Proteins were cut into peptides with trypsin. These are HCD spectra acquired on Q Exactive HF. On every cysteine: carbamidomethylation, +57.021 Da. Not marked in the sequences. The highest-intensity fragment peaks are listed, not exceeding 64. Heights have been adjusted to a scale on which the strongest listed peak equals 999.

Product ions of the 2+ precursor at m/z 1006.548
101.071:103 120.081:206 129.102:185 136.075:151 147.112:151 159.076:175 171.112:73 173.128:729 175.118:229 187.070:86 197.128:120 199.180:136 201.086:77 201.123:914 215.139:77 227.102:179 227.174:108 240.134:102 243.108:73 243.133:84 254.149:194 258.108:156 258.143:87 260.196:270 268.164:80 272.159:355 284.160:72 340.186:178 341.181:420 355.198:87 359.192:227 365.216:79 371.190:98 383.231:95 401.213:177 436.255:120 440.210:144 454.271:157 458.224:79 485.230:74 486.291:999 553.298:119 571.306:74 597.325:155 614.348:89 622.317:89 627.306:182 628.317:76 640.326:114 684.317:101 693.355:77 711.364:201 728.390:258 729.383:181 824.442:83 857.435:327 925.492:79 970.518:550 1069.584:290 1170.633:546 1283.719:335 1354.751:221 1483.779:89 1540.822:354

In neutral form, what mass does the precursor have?
From (m/z − 1.00728) × 2 we get 2011.081 Da.

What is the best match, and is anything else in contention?
1. TVASLGEALTVLENQPELK | confident

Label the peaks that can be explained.
147.112,y1
260.196,y2
486.291,y4
614.348,y5
728.390,y6
857.435,y7
970.518,y8
1069.584,y9
1170.633,y10
1283.719,y11
1354.751,y12
1540.822,y14
201.123,b2
272.159,b3
359.192,b4
729.383,b8
129.102,y1-H2O
597.325,y5-NH3
254.149,b3-H2O
341.181,b4-H2O
640.326,b7-H2O
711.364,b8-H2O
824.442,b9-H2O
925.492,b10-H2O
173.128,a2
159.076,AS internal
171.112,VA internal
187.070,GE internal
197.128,LT-H2O internal
201.086,EA internal
215.139,LT internal
227.102,PE internal
240.134,VAS-H2O internal
243.108,NQ internal
243.133,LE internal
258.108,GEA internal
258.143,VAS internal
340.186,PEL internal
371.190,LGEA internal
485.230,LENQ internal
101.071,Imm-Q